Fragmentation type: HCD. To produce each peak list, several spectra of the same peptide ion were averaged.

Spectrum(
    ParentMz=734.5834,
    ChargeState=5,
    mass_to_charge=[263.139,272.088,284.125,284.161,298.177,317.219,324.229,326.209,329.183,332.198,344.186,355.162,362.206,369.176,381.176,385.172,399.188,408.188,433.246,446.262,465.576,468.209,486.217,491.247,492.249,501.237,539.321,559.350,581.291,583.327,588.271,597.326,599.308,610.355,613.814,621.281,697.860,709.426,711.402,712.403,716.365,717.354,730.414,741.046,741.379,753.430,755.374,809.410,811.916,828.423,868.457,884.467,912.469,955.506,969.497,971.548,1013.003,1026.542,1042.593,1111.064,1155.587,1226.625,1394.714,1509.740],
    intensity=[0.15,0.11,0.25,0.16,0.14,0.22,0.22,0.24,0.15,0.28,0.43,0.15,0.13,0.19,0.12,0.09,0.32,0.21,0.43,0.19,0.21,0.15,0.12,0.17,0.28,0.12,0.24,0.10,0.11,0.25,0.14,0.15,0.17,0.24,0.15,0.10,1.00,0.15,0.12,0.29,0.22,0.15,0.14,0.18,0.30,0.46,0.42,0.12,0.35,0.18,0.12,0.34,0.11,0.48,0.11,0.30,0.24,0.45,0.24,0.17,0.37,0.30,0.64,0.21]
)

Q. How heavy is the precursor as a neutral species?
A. The value is 3667.881 Da, the product of (m/z − 1.00728) and 5.

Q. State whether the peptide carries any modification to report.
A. No modifications to list.

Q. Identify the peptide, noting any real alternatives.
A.
1. AFITPLSLQAVSGYPVSDSLLDPAAEAAMGHIELGK	almost certain

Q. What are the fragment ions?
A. int DPA 284.125, int PVS 284.161, int PLS 298.177, y3 317.219, int SLQ 329.183, b3 332.198, int DPAA 355.162, int FIT 362.206, int PAAE 369.176, int PVSD 399.188, b4 433.246, y4 446.262, y14^3 465.576, int PVSDS 486.217, int PLSLQ 539.321, y5 559.350, int PVSDSL 599.308, int PLSLQA 610.355, y12^2 613.814, y14^2 697.860, b7-18 712.403, b7 730.414, y22^3 741.046, y22^3 M+1 741.379, y7 753.430, y15^2 755.374, y16^2 811.916, y17^2 868.457, y8 884.467, y9 955.506, y19^2 969.497, y20^2 1013.003, y10 1026.542, b10 1042.593, y22^2 1111.064, y11 1155.587, y12 1226.625, y14 1394.714, y15 1509.740

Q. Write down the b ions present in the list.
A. b3, b4, b7 and b10.

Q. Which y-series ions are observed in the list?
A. y3, y4, y5, y7, y8, y9, y10, y11, y12, y14, y15, y16, y17, y19, y20 and y22.

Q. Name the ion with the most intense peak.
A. m/z 697.860 is identified as y14^2, representing the last 14 residues (PAAEAAMGHIELGK), charge 2+.